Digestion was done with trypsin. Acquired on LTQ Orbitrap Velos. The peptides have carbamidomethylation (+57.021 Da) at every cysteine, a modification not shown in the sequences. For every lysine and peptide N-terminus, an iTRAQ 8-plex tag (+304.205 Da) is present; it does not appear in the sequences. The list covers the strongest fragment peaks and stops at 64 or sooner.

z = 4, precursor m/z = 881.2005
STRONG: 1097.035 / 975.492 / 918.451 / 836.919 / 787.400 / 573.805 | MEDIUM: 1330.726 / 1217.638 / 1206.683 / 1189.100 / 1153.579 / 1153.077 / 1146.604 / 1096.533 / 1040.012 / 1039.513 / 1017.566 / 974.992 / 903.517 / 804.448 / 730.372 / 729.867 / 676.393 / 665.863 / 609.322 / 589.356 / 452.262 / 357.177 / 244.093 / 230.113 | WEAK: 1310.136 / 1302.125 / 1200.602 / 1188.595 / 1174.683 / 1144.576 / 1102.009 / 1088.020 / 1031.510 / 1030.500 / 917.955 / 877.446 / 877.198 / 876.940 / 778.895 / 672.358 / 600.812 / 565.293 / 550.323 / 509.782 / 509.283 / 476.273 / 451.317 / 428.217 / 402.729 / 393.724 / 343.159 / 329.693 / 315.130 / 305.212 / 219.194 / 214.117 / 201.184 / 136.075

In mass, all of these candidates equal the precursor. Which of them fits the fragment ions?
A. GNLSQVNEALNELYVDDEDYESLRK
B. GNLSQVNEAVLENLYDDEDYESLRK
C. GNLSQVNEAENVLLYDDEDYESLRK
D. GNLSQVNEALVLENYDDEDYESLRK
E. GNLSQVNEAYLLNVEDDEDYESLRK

Option: A; peptide: GNLSQVNEALNELYVDDEDYESLRK.

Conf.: very high, 99%
Peak annotations: 918.451 y12 2+, 975.492 y13 2+ iso1, 836.919 y11 2+, 1097.035 y15 2+ iso1, 974.992 y13 2+, 1096.533 y15 2+, 903.517 b6, 804.448 b5, 1040.012 y14 2+ iso1, 244.093 int NE, 1217.638 b9, 1039.513 y14 2+, 1153.579 y16 2+ iso1, 1330.726 b10, 589.356 b3, 357.177 int LNE, 1146.604 b8, 730.372 y9 2+ iso1, 1153.077 y16 2+, 729.867 y9 2+, 1189.100 y17 2+ iso1, 1017.566 b7, 676.393 b4, 1088.020 y15-NH3 2+, 550.323 y6 2+, 877.446 prec-NH3 4+ iso2, 451.317 y1, 672.358 y8 2+, 315.130 int NEA, 476.273 b2, 877.198 prec-NH3 4+ iso1, 876.940 prec-NH3 4+, 343.159 int VNE, 1030.500 y14-H2O 2+, 1310.136 y19 2+, 1188.595 y17 2+, 136.075 Imm-Y, 305.212 tag ion, 214.117 int VN